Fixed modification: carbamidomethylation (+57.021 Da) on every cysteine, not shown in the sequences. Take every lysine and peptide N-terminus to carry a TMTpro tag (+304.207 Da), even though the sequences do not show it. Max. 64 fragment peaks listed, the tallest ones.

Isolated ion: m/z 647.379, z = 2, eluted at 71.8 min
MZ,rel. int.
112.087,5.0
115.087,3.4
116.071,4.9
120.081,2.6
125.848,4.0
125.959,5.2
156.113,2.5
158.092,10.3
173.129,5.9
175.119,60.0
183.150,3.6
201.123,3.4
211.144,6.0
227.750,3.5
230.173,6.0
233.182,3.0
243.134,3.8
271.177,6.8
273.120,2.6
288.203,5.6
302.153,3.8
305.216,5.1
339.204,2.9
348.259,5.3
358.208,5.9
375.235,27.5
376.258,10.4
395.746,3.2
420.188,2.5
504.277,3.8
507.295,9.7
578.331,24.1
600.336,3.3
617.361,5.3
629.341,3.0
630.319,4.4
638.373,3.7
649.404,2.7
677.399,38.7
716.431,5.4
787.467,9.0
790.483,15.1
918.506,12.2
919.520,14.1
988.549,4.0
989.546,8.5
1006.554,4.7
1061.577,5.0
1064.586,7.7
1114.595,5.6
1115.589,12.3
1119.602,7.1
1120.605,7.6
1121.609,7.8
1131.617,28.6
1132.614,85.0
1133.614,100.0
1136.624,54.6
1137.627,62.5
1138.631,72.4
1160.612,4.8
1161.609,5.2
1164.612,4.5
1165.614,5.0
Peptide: AMAVLESLR
P(correct): 99%
Elemental formula: C50[13C]7H101N13[15N]2O16S
Explained intensity: 34%
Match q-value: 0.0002
Protein: Glutamine--tRNA ligase (QARS1, P47897)
Taxon: Homo sapiens
Explained peaks: 112.09: imm(R-NH3), 158.09: y1-NH3, 175.12: y1, 271.18: y2-NH3, 288.20: y2, 302.15: int. MAV, 305.22: intact tag, 348.26: a1, 358.21: y3-NH3, 375.24: y3, 504.28: y4, 507.30: b2, 578.33: b3, 600.34: y5-NH3, 617.36: y5, 638.37: parent-H2O++, 649.40: a4, 677.40: b4, 716.43: y6, 787.47: y7, 790.48: b5, 918.51: y8, 919.52: b6, 988.55: b7-H2O, 1006.55: b7

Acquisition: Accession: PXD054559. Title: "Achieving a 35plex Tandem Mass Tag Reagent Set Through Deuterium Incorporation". Sample species: Homo sapiens. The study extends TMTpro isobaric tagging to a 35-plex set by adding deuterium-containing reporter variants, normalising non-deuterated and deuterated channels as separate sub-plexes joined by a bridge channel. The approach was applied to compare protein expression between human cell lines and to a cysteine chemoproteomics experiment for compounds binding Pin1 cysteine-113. Sample conditions: material: cells. Peptides were produced with trypsin as the protease. Fragmentation: HCD.